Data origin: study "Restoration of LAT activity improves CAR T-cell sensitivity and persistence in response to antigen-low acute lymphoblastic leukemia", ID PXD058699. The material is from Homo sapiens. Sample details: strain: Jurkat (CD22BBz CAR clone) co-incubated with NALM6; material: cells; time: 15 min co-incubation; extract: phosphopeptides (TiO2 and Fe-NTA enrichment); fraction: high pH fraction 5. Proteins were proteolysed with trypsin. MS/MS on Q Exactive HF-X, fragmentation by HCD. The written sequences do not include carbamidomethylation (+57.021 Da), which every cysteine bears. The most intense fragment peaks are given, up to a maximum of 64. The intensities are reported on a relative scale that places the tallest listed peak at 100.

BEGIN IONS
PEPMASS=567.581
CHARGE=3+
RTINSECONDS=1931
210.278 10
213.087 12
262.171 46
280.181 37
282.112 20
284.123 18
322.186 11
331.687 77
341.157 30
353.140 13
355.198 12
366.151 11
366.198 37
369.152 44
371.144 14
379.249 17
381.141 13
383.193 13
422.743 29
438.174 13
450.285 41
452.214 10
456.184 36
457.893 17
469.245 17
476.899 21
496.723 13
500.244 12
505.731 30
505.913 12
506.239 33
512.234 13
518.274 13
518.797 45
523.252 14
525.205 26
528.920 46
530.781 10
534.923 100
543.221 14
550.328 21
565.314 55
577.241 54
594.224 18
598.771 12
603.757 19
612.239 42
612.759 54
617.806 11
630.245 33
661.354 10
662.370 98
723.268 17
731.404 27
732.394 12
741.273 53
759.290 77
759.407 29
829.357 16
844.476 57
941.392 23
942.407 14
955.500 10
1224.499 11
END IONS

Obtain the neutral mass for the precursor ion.
Using (m/z − 1.00728) × 3, the mass is 1699.721 Da.

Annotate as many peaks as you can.
y2 280.181 | y3 379.249 | y4 450.285 | y5 565.314 | y6 662.370 | y6 2+ 331.687 | y7 829.357 | b4 369.152 | b5 456.184 | b6 543.221 | b7 630.245 | b8 759.290 | y2-H2O 262.171 | y7-H3PO4 2+ 366.198 | y8-H3PO4 844.476 | y8-H3PO4 2+ 422.743 | y10-H3PO4 2+ 530.781 | y12-H3PO4 2+ 617.806 | b5-H2O 438.174 | b6-H2O 525.205 | b7-H2O 612.239 | b8-H2O 741.273 | b8-H2O 2+ 371.144 | b10-H3PO4 941.392 | b12-H3PO4 2+ 577.241 | b13-H3PO4 2+ 612.759 | a4 341.157 | precursor-H3PO4 3+ 534.923 | int. PD 213.087 | int. PDA 284.123 | int. PDAV 383.193 | int. PDAVE 512.234

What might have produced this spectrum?
SSGHSSSELS(+79.97)PDAVEK(+4.03), probability 99%